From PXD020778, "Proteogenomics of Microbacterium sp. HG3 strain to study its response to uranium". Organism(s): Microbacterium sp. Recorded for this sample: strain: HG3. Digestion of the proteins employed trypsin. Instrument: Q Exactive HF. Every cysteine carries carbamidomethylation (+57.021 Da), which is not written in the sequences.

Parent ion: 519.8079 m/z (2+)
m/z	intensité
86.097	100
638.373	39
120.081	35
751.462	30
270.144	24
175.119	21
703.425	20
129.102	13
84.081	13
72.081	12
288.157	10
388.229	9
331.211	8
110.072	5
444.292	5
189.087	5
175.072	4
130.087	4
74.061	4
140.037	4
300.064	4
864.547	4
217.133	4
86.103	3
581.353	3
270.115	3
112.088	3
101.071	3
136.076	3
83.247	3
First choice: SSLLGHIGVR, probability 50% / SSILGHIGVR, probability 50%
These differ only by I and L, which have the same mass.
Precursor neutral mass: 1037.601 Da
Peak identities under the best match:
* 72.08 = V immonium
* 86.10 = L/I immonium
* 110.07 = H immonium
* 112.09 = R-NH3 immonium
* 175.07 = b(2)
* 175.12 = y(1)
* 270.14 = b(3)-H2O
* 288.16 = b(3)
* 331.21 = y(3)
* 444.29 = y(4)
* 581.35 = y(5)
* 638.37 = y(6)
* 751.46 = y(7)
* 864.55 = y(8)